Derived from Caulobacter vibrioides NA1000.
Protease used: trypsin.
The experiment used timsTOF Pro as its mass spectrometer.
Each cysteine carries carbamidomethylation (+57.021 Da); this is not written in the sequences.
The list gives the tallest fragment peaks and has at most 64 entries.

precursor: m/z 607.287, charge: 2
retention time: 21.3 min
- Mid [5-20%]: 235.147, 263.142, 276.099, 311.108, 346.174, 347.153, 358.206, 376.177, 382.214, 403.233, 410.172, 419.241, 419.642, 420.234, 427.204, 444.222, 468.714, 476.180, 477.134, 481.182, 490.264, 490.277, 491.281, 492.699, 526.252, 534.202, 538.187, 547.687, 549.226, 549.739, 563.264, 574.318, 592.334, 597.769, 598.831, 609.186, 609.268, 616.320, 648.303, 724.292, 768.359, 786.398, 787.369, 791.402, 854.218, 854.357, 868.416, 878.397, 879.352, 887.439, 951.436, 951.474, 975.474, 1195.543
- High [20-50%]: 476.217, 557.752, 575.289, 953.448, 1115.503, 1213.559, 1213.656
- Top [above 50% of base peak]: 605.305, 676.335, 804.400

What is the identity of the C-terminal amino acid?
R, arginine.

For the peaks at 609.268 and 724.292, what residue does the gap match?
The distance between the peaks is 115.024, which fits the residue mass of aspartate (D), 115.027.

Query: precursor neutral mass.
Mass (neutral) 1212.559 Da, computed as (m/z − 1.00728) × 2.

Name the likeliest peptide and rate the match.
VYM[Oxidation]QADAPFR
Estimated probability: 0.99

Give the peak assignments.
419.241 (y3 +PFR); 490.277 (y4 +A); 605.305 (y5 +D); 676.335 (y6 +A); 804.400 (y7 +Q); 951.436 (y8 +M[Oxidation]); 476.217 (y8 2+); 557.752 (y9 2+ +Y); 263.142 (b2 +VY); 410.172 (b3 +M[Oxidation]); 609.268 (b5 +QA); 724.292 (b6 +D); 786.398 (y7-H2O); 787.369 (y7-NH3); 887.439 (y8-CH4SO); 444.222 (y8-CH4SO 2+); 346.174 (b3-CH4SO); 235.147 (a2); 575.289 (parent-CH4SO 2+); 1213.559 (parent); 276.099 (internal-M[Oxidation]Q); 311.108 (internal-YM[Oxidation])